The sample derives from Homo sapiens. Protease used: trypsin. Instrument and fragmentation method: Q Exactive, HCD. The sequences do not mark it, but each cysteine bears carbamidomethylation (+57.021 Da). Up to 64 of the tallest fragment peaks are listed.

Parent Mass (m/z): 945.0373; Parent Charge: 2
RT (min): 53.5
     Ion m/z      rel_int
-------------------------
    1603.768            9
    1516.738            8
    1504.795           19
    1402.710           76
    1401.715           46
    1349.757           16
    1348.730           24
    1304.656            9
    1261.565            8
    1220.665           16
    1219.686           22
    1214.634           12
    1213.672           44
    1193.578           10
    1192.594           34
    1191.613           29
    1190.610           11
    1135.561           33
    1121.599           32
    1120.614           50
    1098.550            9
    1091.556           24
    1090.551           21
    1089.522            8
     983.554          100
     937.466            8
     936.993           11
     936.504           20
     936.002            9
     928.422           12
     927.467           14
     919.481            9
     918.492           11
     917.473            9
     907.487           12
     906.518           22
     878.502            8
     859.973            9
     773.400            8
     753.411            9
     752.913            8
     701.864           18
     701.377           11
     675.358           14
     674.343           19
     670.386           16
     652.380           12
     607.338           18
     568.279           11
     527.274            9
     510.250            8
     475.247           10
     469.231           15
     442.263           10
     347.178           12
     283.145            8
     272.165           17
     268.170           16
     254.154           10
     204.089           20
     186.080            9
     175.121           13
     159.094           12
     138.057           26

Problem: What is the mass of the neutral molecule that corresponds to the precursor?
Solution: 1888.060 Da; that is (m/z − 1.00728) times 2.

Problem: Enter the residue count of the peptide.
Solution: Its length is 17 residues.

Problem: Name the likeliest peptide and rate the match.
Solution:
* VATLGVEVHPLVFHTNR [confident]

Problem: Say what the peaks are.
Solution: 175.121 y1, 527.274 y4, 674.343 y5, 983.554 y8, 1120.614 y9, 1219.686 y10, 1348.730 y11, 752.913 y13^2, 859.973 y15^2, 272.165 b3, 670.386 b7, 906.518 b9, 510.250 y4-NH3, 254.154 b3-H2O, 652.380 b7-H2O, 753.411 y13^2 13C

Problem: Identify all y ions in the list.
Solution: y1, y4, y5, y8, y9, y10, y11, y13 and y15.

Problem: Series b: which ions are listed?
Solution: b3, b7 and b9.